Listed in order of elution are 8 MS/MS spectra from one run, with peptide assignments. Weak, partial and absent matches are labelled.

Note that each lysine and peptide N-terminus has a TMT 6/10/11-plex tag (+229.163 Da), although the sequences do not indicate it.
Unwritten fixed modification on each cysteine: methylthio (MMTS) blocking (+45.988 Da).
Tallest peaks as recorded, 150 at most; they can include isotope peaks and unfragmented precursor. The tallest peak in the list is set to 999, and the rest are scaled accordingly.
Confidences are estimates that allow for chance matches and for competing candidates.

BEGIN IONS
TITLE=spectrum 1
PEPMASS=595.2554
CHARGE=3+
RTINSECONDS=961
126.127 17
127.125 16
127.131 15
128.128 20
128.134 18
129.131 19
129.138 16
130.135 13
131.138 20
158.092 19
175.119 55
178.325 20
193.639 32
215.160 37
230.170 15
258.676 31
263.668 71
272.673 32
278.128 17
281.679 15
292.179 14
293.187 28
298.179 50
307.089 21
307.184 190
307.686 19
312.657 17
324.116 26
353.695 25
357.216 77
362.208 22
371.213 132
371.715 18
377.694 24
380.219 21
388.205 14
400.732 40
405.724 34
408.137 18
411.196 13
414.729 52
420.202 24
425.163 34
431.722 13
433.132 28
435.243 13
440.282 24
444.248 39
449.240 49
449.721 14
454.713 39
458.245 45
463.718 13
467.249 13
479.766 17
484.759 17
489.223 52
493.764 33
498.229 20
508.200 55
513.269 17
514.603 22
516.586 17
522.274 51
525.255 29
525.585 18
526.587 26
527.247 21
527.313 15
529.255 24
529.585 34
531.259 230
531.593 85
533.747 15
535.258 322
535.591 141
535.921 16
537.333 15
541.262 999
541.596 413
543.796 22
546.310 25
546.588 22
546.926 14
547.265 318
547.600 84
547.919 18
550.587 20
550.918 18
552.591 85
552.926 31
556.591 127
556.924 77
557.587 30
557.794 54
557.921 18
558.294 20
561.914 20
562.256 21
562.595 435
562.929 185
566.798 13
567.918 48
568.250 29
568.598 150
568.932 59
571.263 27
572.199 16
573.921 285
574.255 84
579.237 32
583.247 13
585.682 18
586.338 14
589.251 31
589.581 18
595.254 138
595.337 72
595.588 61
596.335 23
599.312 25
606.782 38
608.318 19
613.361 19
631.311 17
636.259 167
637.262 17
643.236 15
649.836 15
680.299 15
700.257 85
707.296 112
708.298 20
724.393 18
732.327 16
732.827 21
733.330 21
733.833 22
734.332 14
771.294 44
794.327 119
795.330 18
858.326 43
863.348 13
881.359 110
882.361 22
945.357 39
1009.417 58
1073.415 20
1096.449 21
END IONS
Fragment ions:
175.119	y1 +R
324.116	y2 +C
425.163	y3 +T
572.199	y4 +M[Oxidation]
643.236	y5 +A
700.257	y6 +G
771.294	y7 +A
858.326	y8 +S
945.357	y9 +S
1073.415	y10 +Q
193.639	b1 2+ +R
312.657	b3 2+ +AS[Phospho]
420.202	b5 2+ +SQ
463.718	b6 2+ +S
571.263	b9 2+ +SAG
606.782	b10 2+ +A
680.299	b11 2+ +M[Oxidation]
158.092	y1-NH3
307.089	y2-NH3
408.137	y3-NH3
508.200	y4-CH4SO
579.237	y5-CH4SO
636.259	y6-CH4SO
707.296	y7-CH4SO
794.327	y8-CH4SO
881.359	y9-CH4SO
1009.417	y10-CH4SO
1096.449	y11-CH4SO
440.282	b2-NH3
263.668	b3-H3PO4 2+
613.361	b4-H3PO4
307.184	b4-H3PO4 2+
371.213	b5-H3PO4 2+
411.196	b5-H2O 2+
414.729	b6-H3PO4 2+
454.713	b6-H2O 2+
458.245	b7-H3PO4 2+
498.229	b7-H2O 2+
493.764	b8-H3PO4 2+
533.747	b8-H2O 2+
522.274	b9-H3PO4 2+
562.256	b9-H2O 2+
557.794	b10-H3PO4 2+
631.311	b11-H3PO4 2+
562.595	prec-H3PO4 3+
573.921	prec-CH4SO 3+
589.251	prec-H2O 3+
595.254	prec 3+
230.170	whole tag
126.127	tag reporter
127.125	tag reporter
127.131	tag reporter
128.128	tag reporter
128.134	tag reporter
129.131	tag reporter
129.138	tag reporter
130.135	tag reporter
131.138	tag reporter
307.686	b4-H3PO4 2+ M+1
371.715	b5-H3PO4 2+ M+1
558.294	b10-H3PO4 2+ M+1
562.929	prec-H3PO4 3+ M+1
574.255	prec-CH4SO 3+ M+1
589.581	prec-H2O 3+ M+1
595.588	prec 3+ M+1
637.262	y6-CH4SO M+1
708.298	y7-CH4SO M+1
795.330	y8-CH4SO M+1
882.361	y9-CH4SO M+1
Likeliest peptide: RAS[Phospho]SQSSAGAM[Oxidation]TCR
Certainty: weak, 55%
Alternative assignments: RASS[Phospho]QSSAGAM[Oxidation]TCR (weak, 45%)
Too few site-determining ions to place the modification firmly.

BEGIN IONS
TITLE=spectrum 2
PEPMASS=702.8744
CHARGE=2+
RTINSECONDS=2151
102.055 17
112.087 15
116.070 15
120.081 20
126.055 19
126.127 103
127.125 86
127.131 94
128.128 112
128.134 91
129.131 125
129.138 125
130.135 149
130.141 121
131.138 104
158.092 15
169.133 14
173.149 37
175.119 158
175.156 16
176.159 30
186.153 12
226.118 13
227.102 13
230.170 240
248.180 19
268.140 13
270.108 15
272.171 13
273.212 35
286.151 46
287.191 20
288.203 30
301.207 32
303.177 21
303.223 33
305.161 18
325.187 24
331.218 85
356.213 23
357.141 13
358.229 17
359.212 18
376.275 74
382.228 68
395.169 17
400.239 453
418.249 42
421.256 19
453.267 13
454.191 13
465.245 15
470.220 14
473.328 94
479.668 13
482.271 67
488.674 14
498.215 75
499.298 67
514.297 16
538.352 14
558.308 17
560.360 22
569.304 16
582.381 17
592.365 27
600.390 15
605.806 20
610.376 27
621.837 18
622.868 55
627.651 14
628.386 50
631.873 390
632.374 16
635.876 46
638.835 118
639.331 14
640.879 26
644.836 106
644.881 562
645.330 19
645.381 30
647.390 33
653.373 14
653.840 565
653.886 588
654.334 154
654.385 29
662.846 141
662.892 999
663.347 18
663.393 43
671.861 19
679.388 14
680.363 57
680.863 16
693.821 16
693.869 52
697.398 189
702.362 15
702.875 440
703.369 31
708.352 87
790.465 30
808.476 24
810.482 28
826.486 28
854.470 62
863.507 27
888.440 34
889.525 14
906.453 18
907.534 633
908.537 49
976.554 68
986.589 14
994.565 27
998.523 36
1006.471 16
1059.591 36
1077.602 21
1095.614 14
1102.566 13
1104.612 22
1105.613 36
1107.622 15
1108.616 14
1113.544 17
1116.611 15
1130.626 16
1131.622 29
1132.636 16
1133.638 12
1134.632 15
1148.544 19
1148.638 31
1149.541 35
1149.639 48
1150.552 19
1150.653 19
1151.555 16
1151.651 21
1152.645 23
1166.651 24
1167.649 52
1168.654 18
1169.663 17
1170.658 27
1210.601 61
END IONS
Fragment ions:
175.119	y1 +R
303.177	y2 +Q
499.298	y4 +PV
697.398	y6 +PT
810.482	y7 +L
907.534	y8 +P
331.218	b1 +T
498.215	b2 +S[Phospho]
708.352	b4 +PL
906.453	b6 +PT
1102.566	b8 +PV
158.092	y1-NH3
286.151	y2-NH3
482.271	y4-NH3
679.388	y6-H2O
889.525	y8-H2O
976.554	y9-H3PO4
400.239	b2-H3PO4
610.376	b4-H3PO4
808.476	b6-H3PO4
888.440	b6-H2O
303.223	a1
470.220	a2
653.886	prec-H3PO4 2+
693.869	prec-H2O 2+
702.875	prec 2+
325.187	int(PVQ)
112.087	imm(R-NH3)
230.170	whole tag
126.127	tag reporter
127.125	tag reporter
127.131	tag reporter
128.128	tag reporter
128.134	tag reporter
129.131	tag reporter
129.138	tag reporter
130.135	tag reporter
130.141	tag reporter
131.138	tag reporter
654.385	prec-H3PO4 2+ M+1
908.537	y8 M+1
Likeliest peptide: TS[Phospho]PLPTPVQR
Certainty: very strong, 99%
Alternative assignments: nothing close
PTMs: phosphorylation on S2 | Residues the ladder does not order: P5-T6, P7-V8

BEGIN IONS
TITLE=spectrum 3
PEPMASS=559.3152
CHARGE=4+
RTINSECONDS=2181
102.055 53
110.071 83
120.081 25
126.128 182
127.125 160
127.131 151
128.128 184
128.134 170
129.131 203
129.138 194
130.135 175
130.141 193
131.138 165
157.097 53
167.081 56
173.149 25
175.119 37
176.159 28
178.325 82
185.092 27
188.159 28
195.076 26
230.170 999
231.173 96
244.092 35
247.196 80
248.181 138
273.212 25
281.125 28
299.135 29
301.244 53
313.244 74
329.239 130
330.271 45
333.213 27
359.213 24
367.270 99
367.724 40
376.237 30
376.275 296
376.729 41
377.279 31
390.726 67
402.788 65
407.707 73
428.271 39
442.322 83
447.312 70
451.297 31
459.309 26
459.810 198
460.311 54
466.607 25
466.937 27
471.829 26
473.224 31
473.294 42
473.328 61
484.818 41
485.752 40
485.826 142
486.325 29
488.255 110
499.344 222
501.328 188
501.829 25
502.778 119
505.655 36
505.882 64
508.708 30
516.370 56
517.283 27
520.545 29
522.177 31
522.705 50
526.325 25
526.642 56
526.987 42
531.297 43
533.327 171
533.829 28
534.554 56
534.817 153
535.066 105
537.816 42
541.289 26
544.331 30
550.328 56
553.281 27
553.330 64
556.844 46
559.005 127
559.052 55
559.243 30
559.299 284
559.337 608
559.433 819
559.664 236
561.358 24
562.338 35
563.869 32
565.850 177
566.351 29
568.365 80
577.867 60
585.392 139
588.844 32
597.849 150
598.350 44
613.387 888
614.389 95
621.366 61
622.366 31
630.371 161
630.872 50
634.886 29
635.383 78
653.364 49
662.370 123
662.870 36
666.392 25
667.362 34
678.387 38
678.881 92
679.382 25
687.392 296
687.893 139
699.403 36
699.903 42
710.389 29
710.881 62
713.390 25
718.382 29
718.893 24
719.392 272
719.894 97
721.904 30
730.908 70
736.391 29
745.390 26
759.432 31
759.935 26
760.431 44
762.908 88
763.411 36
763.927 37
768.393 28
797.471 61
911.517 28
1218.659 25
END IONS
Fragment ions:
376.275	y1 +K
367.270	y2 2+ +K
402.788	y3 2+ +A
459.810	y4 2+ +N
533.327	y5 2+ +M[Oxidation]
597.849	y6 2+ +E
662.370	y7 2+ +E
719.392	y8 2+ +N
762.908	y9 2+ +S
541.289	y10 3+ +P
329.239	b1 +V
442.322	b2 +L
499.344	b3 +G
613.387	b4 +N
797.471	b6 +PS
911.517	b7 +N
451.297	y4-NH3 2+
501.328	y5-CH4SO 2+
565.850	y6-CH4SO 2+
588.844	y6-H2O 2+
630.371	y7-CH4SO 2+
653.364	y7-H2O 2+
687.392	y8-CH4SO 2+
710.389	y8-H2O 2+
710.881	y8-NH3 2+
730.908	y9-CH4SO 2+
301.244	a1
585.392	a4
281.125	int(NPS-H2O)
299.135	int(NPS)
102.055	imm(E)
230.170	whole tag
126.128	tag reporter
127.125	tag reporter
127.131	tag reporter
128.128	tag reporter
128.134	tag reporter
129.131	tag reporter
129.138	tag reporter
130.135	tag reporter
130.141	tag reporter
131.138	tag reporter
231.173	whole tag M+1
377.279	y1 M+1
460.311	y4 2+ M+1
501.829	y5-CH4SO 2+ M+1
533.829	y5 2+ M+1
566.351	y6-CH4SO 2+ M+1
598.350	y6 2+ M+1
614.389	b4 M+1
630.872	y7-CH4SO 2+ M+1
662.870	y7 2+ M+1
687.893	y8-CH4SO 2+ M+1
719.894	y8 2+ M+1
763.411	y9 2+ M+1
Likeliest peptide: VLGNPSNEEM[Oxidation]NAKK
Certainty: very strong, 99%
Alternative assignments: nothing close
PTMs: oxidation on M10 | Residues the ladder does not order: none

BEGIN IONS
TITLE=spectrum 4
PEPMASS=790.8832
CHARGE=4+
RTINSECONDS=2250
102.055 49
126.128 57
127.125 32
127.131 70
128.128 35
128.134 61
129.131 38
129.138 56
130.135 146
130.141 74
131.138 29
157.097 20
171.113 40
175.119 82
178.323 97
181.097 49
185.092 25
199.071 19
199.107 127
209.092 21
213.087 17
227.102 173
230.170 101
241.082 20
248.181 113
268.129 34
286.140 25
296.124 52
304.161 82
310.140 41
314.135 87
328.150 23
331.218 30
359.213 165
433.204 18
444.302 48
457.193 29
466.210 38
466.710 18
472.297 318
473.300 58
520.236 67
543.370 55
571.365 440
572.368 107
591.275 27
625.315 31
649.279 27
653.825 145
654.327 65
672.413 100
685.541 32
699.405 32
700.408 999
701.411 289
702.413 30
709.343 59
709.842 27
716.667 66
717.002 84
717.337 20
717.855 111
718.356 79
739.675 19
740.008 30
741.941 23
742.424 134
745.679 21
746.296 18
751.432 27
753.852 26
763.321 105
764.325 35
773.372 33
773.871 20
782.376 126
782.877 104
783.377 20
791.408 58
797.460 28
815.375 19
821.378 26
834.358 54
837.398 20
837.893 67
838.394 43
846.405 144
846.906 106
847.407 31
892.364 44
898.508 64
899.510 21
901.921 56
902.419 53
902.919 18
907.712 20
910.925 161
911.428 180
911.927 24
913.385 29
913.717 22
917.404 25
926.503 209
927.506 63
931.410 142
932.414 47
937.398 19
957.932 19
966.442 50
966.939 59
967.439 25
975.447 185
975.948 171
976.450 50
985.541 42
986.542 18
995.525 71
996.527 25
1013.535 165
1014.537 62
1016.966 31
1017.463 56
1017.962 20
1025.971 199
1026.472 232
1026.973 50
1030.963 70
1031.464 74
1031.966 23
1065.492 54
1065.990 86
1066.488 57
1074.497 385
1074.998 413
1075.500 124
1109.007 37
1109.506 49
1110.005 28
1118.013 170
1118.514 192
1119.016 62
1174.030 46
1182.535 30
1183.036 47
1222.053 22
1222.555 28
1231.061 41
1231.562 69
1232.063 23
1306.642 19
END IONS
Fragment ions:
175.119	y1 +R
304.161	y2 +E
433.204	y3 +E
520.236	y4 +S
649.279	y5 +E
763.321	y6 +N
892.364	y7 +E
625.315	y8 2+ +K
1306.642	y9 +G
653.825	y9 2+
717.855	y10 2+ +Q
782.376	y11 2+ +E
846.405	y12 2+ +Q
910.925	y13 2+ +E
975.447	y14 2+ +E
1025.971	y15 2+ +T
1074.497	y16 2+ +P
716.667	y16 3+
1118.013	y17 2+ +S
745.679	y17 3+
1182.535	y18 2+ +E
1231.061	y19 2+ +P
359.213	b1 +E
472.297	b2 +L
571.365	b3 +V
700.408	b4 +E
797.460	b5 +P
926.503	b6 +E
1013.535	b7 +S
746.296	y6-NH3
709.343	y10-NH3 2+
773.372	y11-H2O 2+
837.398	y12-H2O 2+
837.893	y12-NH3 2+
901.921	y13-H2O 2+
966.442	y14-H2O 2+
1016.966	y15-H2O 2+
1017.463	y15-NH3 2+
1065.492	y16-H2O 2+
1065.990	y16-NH3 2+
1109.007	y17-H2O 2+
1174.030	y18-NH3 2+
1222.053	y19-H2O 2+
995.525	b7-H2O
331.218	a1
444.302	a2
543.370	a3
672.413	a4
898.508	a6
985.541	a7
157.097	int(SP-CO)
171.113	int(PT-CO)
181.097	int(PT-H2O)
185.092	int(SP)
199.107	int(PT)
209.092	int(EP-H2O)
227.102	int(EP)
268.129	int(SPT-H2O)
286.140	int(SPT)
296.124	int(PES-H2O)
310.140	int(PTE-H2O)
314.135	int(PES)
328.150	int(PTE)
457.193	int(PTEE)
102.055	imm(E)
230.170	whole tag
126.128	tag reporter
127.125	tag reporter
127.131	tag reporter
128.128	tag reporter
128.134	tag reporter
129.131	tag reporter
129.138	tag reporter
130.135	tag reporter
130.141	tag reporter
131.138	tag reporter
473.300	b2 M+1
572.368	b3 M+1
654.327	y9 2+ M+1
701.411	b4 M+1
702.413	b4 M+2
709.842	y10-NH3 2+ M+1
717.002	y16 3+ M+1
717.337	y16 3+ M+2
718.356	y10 2+ M+1
764.325	y6 M+1
773.871	y11-H2O 2+ M+1
782.877	y11 2+ M+1
783.377	y11 2+ M+2
838.394	y12-NH3 2+ M+1
846.906	y12 2+ M+1
847.407	y12 2+ M+2
899.510	a6 M+1
902.419	y13-H2O 2+ M+1
902.919	y13-H2O 2+ M+2
911.428	y13 2+ M+1
911.927	y13 2+ M+2
927.506	b6 M+1
966.939	y14-H2O 2+ M+1
967.439	y14-H2O 2+ M+2
975.948	y14 2+ M+1
976.450	y14 2+ M+2
986.542	a7 M+1
996.527	b7-H2O M+1
1014.537	b7 M+1
1017.962	y15-NH3 2+ M+1
1026.472	y15 2+ M+1
1026.973	y15 2+ M+2
1066.488	y16-NH3 2+ M+1
1074.998	y16 2+ M+1
1075.500	y16 2+ M+2
1109.506	y17-H2O 2+ M+1
1110.005	y17-H2O 2+ M+2
1118.514	y17 2+ M+1
1119.016	y17 2+ M+2
1183.036	y18 2+ M+1
1222.555	y19-H2O 2+ M+1
1231.562	y19 2+ M+1
1232.063	y19 2+ M+2
Likeliest peptide: ELVEPESPTEEQEQGKENESEER
Certainty: very strong, 99%
Alternative assignments: nothing close
PTMs: only the fixed ones | Residues the ladder does not order: none

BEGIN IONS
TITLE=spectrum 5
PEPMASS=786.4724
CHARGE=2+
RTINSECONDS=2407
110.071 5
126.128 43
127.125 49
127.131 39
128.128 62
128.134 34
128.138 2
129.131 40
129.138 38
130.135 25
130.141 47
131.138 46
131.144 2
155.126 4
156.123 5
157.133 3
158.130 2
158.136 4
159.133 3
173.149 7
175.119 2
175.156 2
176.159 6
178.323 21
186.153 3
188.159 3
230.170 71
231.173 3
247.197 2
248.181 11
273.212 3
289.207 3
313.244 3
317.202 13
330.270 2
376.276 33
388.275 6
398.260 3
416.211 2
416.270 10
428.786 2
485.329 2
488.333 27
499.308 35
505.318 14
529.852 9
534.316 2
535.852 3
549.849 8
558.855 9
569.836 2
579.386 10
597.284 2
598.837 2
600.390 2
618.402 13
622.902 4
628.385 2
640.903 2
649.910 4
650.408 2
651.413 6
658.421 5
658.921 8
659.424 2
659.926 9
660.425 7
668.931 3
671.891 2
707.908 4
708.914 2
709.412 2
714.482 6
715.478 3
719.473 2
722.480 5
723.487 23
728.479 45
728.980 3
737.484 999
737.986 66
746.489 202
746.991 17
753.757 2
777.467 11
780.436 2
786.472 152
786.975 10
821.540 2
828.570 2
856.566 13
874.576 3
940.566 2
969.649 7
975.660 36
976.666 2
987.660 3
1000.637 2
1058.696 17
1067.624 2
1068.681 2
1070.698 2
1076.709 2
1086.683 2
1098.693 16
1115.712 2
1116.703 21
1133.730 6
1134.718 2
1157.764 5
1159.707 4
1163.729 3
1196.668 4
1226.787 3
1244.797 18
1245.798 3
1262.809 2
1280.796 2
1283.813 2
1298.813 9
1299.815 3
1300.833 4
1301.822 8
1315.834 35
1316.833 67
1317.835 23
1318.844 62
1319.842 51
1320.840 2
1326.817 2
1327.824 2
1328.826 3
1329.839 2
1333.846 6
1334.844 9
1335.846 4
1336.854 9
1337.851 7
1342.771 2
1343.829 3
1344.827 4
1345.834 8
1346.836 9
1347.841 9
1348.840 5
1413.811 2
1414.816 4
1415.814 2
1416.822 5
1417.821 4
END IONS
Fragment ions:
376.276	y1 +K
505.318	y2 +E
618.402	y3 +L
975.660	y4 +K
488.333	y4 2+
317.202	b1 +S
416.270	b2 +V
597.284	b3 +T[Phospho]
1067.624	b5 +KL
534.316	b5 2+
1196.668	b6 +E
598.837	b6 2+
600.390	y3-H2O
1058.696	y5-H3PO4
529.852	y5-H3PO4 2+
569.836	y5-H2O 2+
1157.764	y6-H3PO4
579.386	y6-H3PO4 2+
398.260	b2-H2O
499.308	b3-H3PO4
856.566	b4-H3PO4
428.786	b4-H3PO4 2+
969.649	b5-H3PO4
485.329	b5-H3PO4 2+
1098.693	b6-H3PO4
549.849	b6-H3PO4 2+
289.207	a1
388.275	a2
737.484	prec-H3PO4 2+
777.467	prec-H2O 2+
786.472	prec 2+
230.170	whole tag
126.128	tag reporter
127.125	tag reporter
127.131	tag reporter
128.128	tag reporter
128.134	tag reporter
128.138	tag reporter
129.131	tag reporter
129.138	tag reporter
130.135	tag reporter
130.141	tag reporter
131.138	tag reporter
131.144	tag reporter
231.173	whole tag M+1
737.986	prec-H3PO4 2+ M+1
786.975	prec 2+ M+1
976.666	y4 M+1
Likeliest peptide: SVT[Phospho]KLEK
Certainty: very strong, 99%
Alternative assignments: nothing close
PTMs: phosphorylation on T3 | Residues the ladder does not order: none

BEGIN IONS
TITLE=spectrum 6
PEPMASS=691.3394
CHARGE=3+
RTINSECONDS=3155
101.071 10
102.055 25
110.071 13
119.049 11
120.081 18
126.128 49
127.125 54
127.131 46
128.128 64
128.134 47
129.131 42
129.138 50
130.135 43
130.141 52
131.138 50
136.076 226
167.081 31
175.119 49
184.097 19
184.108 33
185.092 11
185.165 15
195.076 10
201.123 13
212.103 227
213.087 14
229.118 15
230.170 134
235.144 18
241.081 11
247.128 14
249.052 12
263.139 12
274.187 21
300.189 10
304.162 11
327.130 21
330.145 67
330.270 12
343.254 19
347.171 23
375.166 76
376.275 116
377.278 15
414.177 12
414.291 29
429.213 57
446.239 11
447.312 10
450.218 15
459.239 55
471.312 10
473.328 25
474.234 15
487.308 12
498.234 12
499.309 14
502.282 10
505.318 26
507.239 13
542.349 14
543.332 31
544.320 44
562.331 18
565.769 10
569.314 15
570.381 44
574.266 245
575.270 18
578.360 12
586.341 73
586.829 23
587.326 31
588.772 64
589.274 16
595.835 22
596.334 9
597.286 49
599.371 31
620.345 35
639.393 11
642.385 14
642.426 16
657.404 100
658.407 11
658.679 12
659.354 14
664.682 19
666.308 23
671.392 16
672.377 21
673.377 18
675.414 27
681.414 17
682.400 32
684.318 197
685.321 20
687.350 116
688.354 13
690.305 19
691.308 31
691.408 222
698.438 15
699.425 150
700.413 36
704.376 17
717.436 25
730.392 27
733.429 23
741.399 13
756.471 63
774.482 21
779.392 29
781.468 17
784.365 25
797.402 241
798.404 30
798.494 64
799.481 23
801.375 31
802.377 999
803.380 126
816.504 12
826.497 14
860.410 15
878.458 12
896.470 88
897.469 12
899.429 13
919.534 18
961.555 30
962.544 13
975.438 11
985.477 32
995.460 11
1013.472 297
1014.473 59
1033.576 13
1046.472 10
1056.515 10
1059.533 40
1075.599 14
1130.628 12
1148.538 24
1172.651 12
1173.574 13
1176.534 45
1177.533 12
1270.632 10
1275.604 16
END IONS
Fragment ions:
175.119	y1 +R
274.187	y2 +V
597.286	y4 +S[Phospho]R
684.318	y5 +S
797.402	y6 +L
896.470	y7 +V
1059.533	y8 +Y
1173.574	y9 +N
1270.632	y10 +P
459.239	b3 +GGD
574.266	b4 +D
687.350	b5 +L
802.377	b6 +D
899.429	b7 +P
1013.472	b8 +N
1176.534	b9 +Y
1275.604	b10 +V
499.309	y4-H3PO4
586.341	y5-H3PO4
666.308	y5-H2O
699.425	y6-H3PO4
779.392	y6-H2O
798.494	y7-H3PO4
878.458	y7-H2O
961.555	y8-H3PO4
1075.599	y9-H3PO4
1172.651	y10-H3PO4
586.829	y10-H3PO4 2+
784.365	b6-H2O
995.460	b8-H2O
659.354	a5
985.477	a8
1148.538	a9
658.679	prec-H3PO4 3+
184.108	int(PN-CO)
185.092	int(DP-CO)
201.123	int(LS)
212.103	int(PN)
213.087	int(DP)
229.118	int(DL)
235.144	int(YV-CO)
263.139	int(YV)
300.189	int(VLS)
327.130	int(DPN)
375.166	int(PNY)
474.234	int(PNYV)
136.076	imm(Y)
230.170	whole tag
126.128	tag reporter
127.125	tag reporter
127.131	tag reporter
128.128	tag reporter
128.134	tag reporter
129.131	tag reporter
129.138	tag reporter
130.135	tag reporter
130.141	tag reporter
131.138	tag reporter
575.270	b4 M+1
587.326	y10-H3PO4 2+ M+1
685.321	y5 M+1
688.354	b5 M+1
798.404	y6 M+1
803.380	b6 M+1
897.469	y7 M+1
1014.473	b8 M+1
1177.533	b9 M+1
Likeliest peptide: GGDDLDPNYVLSS[Phospho]RVR
Certainty: strong, 95%
Alternative assignments: nothing close
PTMs: phosphorylation on S13 | Residues the ladder does not order: G1-D3, S13-R14

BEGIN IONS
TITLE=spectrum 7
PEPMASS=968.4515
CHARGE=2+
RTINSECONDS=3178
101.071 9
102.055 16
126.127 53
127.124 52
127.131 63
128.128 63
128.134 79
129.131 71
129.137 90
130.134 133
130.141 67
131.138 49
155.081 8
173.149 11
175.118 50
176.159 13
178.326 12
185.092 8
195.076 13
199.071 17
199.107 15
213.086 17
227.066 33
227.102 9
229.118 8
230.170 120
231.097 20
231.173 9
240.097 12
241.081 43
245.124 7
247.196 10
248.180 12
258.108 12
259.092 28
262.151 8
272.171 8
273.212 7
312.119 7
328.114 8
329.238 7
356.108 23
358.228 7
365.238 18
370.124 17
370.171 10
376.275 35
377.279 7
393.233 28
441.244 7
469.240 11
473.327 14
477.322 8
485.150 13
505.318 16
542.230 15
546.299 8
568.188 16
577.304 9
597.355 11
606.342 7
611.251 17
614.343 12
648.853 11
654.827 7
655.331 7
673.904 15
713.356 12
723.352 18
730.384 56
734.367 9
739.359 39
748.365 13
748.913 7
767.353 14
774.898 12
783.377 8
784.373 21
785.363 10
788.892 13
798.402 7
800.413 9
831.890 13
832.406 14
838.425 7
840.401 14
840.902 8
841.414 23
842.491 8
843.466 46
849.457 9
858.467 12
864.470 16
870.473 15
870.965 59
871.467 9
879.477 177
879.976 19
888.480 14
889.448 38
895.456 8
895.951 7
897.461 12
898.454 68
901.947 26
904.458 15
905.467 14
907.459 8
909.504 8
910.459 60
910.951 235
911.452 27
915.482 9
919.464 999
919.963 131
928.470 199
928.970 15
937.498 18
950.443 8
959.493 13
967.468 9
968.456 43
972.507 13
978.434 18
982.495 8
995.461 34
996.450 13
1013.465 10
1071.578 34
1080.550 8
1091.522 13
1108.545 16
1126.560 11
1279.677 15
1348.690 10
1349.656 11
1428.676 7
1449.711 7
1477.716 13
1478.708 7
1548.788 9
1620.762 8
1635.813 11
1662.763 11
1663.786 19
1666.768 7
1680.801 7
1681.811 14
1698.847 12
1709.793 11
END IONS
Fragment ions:
175.118	y1 +R
262.151	y2 +S
546.299	y5 +GQV
730.384	y7 +PS
843.466	y8 +I
972.507	y9 +E
1071.578	y10 +V
614.343	y11 2+ +R
393.233	b1 +Y
542.230	b2 +C
245.124	y2-NH3
713.356	y7-NH3
648.853	y12-H3PO4 2+
723.352	y13-H3PO4 2+
611.251	b3-H3PO4
767.353	b4-H3PO4
995.461	b6-H3PO4
1108.545	b7-H3PO4
1349.656	b10-H3PO4
1477.716	b11-H3PO4
739.359	b11-H3PO4 2+
788.892	b12-H3PO4 2+
832.406	b13-H3PO4 2+
365.238	a1
919.464	prec-H3PO4 2+
968.456	prec 2+
185.092	int(PS)
229.118	int(VE)
370.171	int(PSGQ)
469.240	int(PSGQV)
101.071	imm(Q)
102.055	imm(E)
230.170	whole tag
126.127	tag reporter
127.124	tag reporter
127.131	tag reporter
128.128	tag reporter
128.134	tag reporter
129.131	tag reporter
129.137	tag reporter
130.134	tag reporter
130.141	tag reporter
131.138	tag reporter
231.173	whole tag M+1
919.963	prec-H3PO4 2+ M+1
1478.708	b11-H3PO4 M+1
Likeliest peptide: YCS[Phospho]RVEIPSGQVSR
Certainty: very strong, 99%
Alternative assignments: nothing close
PTMs: phosphorylation on S3 | Residues the ladder does not order: P8-S9, G10-V12

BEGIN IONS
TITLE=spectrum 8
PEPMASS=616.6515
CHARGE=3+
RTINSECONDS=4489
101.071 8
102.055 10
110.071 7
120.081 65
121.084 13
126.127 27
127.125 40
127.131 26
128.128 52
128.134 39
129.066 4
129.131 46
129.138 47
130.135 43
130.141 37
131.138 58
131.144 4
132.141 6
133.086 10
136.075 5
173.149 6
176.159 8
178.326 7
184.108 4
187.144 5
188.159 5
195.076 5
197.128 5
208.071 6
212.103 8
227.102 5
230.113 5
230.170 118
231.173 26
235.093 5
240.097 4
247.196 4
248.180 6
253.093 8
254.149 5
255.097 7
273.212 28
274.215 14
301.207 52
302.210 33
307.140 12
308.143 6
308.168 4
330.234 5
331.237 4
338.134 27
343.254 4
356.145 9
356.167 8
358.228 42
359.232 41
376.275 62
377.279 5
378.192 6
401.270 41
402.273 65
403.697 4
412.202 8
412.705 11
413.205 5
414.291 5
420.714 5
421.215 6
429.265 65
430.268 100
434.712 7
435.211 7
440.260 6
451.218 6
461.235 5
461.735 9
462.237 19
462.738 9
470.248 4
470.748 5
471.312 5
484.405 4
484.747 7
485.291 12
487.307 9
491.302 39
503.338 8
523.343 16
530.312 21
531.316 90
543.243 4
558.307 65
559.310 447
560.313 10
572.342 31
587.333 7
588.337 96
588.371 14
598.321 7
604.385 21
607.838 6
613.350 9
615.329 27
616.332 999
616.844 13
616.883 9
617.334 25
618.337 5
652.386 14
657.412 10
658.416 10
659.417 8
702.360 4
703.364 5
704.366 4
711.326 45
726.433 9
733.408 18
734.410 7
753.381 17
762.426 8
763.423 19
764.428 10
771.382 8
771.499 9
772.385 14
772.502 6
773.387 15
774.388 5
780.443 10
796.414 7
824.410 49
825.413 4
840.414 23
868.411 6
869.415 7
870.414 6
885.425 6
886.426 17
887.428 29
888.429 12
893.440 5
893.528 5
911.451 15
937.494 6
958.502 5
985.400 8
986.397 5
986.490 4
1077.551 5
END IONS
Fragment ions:
376.275	y1 +K
491.302	y2 +D
604.385	y3 +I
753.381	y4 +C
840.414	y5 +S
420.714	y5 2+
911.451	y6 +A
711.326	b4
824.410	b5 +L
937.494	b6 +L
412.202	y5-NH3 2+
893.440	y6-H2O
485.291	b3-H3PO4
613.350	b4-H3PO4
726.433	b5-H3PO4
1077.551	b8-H2O
796.414	a5
101.071	imm(Q)
230.170	whole tag
126.127	tag reporter
127.125	tag reporter
127.131	tag reporter
128.128	tag reporter
128.134	tag reporter
129.131	tag reporter
129.138	tag reporter
130.135	tag reporter
130.141	tag reporter
131.138	tag reporter
131.144	tag reporter
132.141	tag reporter M+1
231.173	whole tag M+1
377.279	y1 M+1
421.215	y5 2+ M+1
825.413	b5 M+1
Likeliest peptide: SS[Phospho]VQLLASCIDK
Certainty: moderate, 70%
Alternative assignments: S[Phospho]SVQLLASCIDK (very weak, 15%)
Too few site-determining ions to place the modification firmly.

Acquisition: The specimen is from Mus musculus. Experimental condition: strain: C57BL/6J; material: quadriceps muscle; extract: TiO2 phosphopeptide enrichment (acetyl-lysine flow-through); sex: female; mixed groups: young, aged, aged + Corylin, pooled reference. The peptides result from digestion with trypsin. Instrument | Orbitrap Fusion Lumos.